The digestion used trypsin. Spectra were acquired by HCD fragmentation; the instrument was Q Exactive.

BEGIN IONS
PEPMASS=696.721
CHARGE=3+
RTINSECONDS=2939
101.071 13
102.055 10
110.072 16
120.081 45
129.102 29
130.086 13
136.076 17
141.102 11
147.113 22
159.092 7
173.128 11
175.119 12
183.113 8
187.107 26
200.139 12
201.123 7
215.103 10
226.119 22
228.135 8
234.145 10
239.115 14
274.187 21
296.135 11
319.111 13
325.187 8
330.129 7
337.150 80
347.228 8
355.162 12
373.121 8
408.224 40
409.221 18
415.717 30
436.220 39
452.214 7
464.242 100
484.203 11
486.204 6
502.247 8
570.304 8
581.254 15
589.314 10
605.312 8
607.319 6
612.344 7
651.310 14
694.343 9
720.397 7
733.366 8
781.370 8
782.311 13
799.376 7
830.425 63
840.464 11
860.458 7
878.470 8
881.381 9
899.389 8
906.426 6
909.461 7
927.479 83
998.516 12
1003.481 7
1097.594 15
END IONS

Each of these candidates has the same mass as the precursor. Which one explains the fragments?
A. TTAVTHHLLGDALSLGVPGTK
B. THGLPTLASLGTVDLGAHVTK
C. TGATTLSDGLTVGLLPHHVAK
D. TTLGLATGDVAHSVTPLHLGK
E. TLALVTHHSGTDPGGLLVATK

B fits best.

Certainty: very strong, 99%
Assignments:
| m/z | ion |
|---|---|
| 110.072 | Imm-H |
| 129.102 | y1-H2O |
| 130.086 | y1-NH3 |
| 147.113 | y1 |
| 239.115 | b2 |
| 296.135 | b3 |
| 347.228 | y3 |
| 409.221 | b4 |
| 589.314 | b6-H2O |
| 607.319 | b6 |
| 612.344 | y6 |
| 720.397 | b7 |
| 840.464 | y8 |
| 860.458 | b9-H2O |
| 878.470 | b9 |
| 1097.594 | y11 |